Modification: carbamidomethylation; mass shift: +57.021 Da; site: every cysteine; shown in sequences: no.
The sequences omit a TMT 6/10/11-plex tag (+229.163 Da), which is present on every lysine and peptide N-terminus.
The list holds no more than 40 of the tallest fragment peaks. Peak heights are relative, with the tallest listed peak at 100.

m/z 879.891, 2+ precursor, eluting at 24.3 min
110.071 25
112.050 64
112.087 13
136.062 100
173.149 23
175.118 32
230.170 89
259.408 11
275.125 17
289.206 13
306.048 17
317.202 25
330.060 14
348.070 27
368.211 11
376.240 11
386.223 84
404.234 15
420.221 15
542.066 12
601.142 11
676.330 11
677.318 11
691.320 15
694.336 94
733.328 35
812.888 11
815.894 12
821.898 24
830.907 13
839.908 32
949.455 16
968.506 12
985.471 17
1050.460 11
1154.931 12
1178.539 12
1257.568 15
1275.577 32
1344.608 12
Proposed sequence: SS(+79.97)PGAGPSDHHSASR (secure)
Mods: phosphorylation on S2 | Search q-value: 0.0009 | Protein: Lysine-specific demethylase 2A (KDM2A, Q9Y2K7) | Protein positions: 739-753 | Taxon: Homo sapiens | Neutral mass: 1757.767 Da
Peak labels: 694.34: y6, 230.17: tag ion, 386.22: b2-H3PO4, 1275.58: y13, 175.12: y1, 110.07: imm. H, 317.20: b1, 420.22: y4, 1257.57: y13-H2O, 830.91: precursor-H3PO4++, 289.21: a1, 112.09: imm. R-NH3, 1344.61: y14-H3PO4, 1178.54: y12, 676.33: y6-H2O, 1050.46: y10, 677.32: y6-NH3

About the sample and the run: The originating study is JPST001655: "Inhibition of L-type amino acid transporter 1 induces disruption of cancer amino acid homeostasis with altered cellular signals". The sample was prepared from Homo sapiens. Experimental condition: material: biliary tract cancer cells; strain: KKU-100; time: 15 min; extract: Fe(III)-IMAC phosphopeptide enrichment. Peptides were generated by digestion with trypsin. The instrument was Q Exactive.